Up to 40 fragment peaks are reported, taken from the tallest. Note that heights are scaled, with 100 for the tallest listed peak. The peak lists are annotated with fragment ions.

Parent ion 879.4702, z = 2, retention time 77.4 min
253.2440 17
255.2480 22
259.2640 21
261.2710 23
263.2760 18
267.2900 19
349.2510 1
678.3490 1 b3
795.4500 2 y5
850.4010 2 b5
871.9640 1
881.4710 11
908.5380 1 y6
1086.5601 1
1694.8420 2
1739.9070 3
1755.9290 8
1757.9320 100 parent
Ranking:
- [+304.2071]-C[+57.0215]NVGDIEGASK[+304.2071] 0.85
PTMs: a TMTpro tag on the N-terminus, carbamidomethylation on C1 and a TMTpro tag on K11
Precursor mass error: -0.9 ppm
Explained intensity: 42%
Bonds covered: 3 of 10
Organism: Cricetulus griseus
Neutral mass: 1756.926 Da
Specificity: one end was not made by the enzyme
Stretches of unproven order: C1-V3, G4-D5, E7-K11

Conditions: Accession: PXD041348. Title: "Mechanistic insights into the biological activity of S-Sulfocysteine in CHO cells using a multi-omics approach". Material from Cricetulus griseus was analysed. Sample conditions: run type: fraction series; strain: CHO-K1 GS; material: cells; extract: tryptic peptides, high pH reversed-phase fraction; fraction: fraction 2. Proteolytic enzyme: trypsin. The measurements were made on timsTOF Pro.